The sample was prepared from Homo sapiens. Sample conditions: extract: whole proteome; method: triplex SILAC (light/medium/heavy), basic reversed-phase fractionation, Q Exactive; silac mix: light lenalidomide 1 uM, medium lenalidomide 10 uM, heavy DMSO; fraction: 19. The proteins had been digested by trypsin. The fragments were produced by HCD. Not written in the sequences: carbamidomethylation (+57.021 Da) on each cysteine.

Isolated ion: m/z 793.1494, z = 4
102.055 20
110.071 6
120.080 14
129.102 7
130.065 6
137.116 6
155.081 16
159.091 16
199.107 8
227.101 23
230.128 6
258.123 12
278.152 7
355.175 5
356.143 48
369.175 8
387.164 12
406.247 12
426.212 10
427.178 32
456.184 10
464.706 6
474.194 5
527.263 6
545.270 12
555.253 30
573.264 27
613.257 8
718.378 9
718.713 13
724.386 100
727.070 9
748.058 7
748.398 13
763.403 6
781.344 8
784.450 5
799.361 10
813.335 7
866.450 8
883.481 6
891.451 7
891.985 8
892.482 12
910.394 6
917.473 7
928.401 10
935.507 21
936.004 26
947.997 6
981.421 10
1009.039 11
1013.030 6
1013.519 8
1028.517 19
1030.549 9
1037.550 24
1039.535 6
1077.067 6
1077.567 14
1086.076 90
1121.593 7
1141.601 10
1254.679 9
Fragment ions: 278.152 -> y2 +MK, 406.247 -> y3 +K, 763.403 -> y6 +LED, 891.451 -> y7 +Q, 1028.517 -> y8 +H, 1141.601 -> y9 +L, 1254.679 -> y10 +I, 784.450 -> y13 2+ +SLI, 891.985 -> y15 2+ +NT, 935.507 -> y16 2+ +S, 1009.039 -> y17 2+ +F, 1037.550 -> y18 2+ +G, 1086.076 -> y19 2+ +P, 724.386 -> y19 3+, 1121.593 -> y20 2+ +A, 748.058 -> y20 3+, 866.450 -> y23 3+ +PEE, 258.123 -> b2 +WA, 387.164 -> b3 +E, 474.194 -> b4 +S, 573.264 -> b5 +V, 799.361 -> b7 +PE, 928.401 -> b8 +E, 129.102 -> y1-H2O, 883.481 -> y15-NH3 2+, 1077.067 -> y19-H2O 2+, 1077.567 -> y19-NH3 2+, 456.184 -> b4-H2O, 555.253 -> b5-H2O, 781.344 -> b7-H2O, 910.394 -> b8-H2O, 981.421 -> b9-H2O, 230.128 -> a2, 545.270 -> a5, 155.081 -> internal PG, 199.107 -> internal PE-CO, 227.101 -> internal PE, 356.143 -> internal PEE, 427.178 -> internal PEEA, 102.055 -> Imm-E, 110.071 -> Imm-H, 120.080 -> Imm-F, 159.091 -> Imm-W, 748.398 -> y20 3+ iso1, 892.482 -> y15 2+ iso1, 936.004 -> y16 2+ iso1
Suggested sequence: WAESVPEEAPGFSNTSLIILHQLEDKMK
P(correct): 99%
Theoretical neutral mass: 3168.5802 Da
Bond coverage: 19 of 27
From protein: Nuclear pore complex protein Nup133 (NUP133, Q8WUM0)
Protein positions: 579-606
Organism: Homo sapiens
Order not shown by the fragments: W1-A2, P6-E7, N14-T15, S16-I18, L23-D25, M27-K28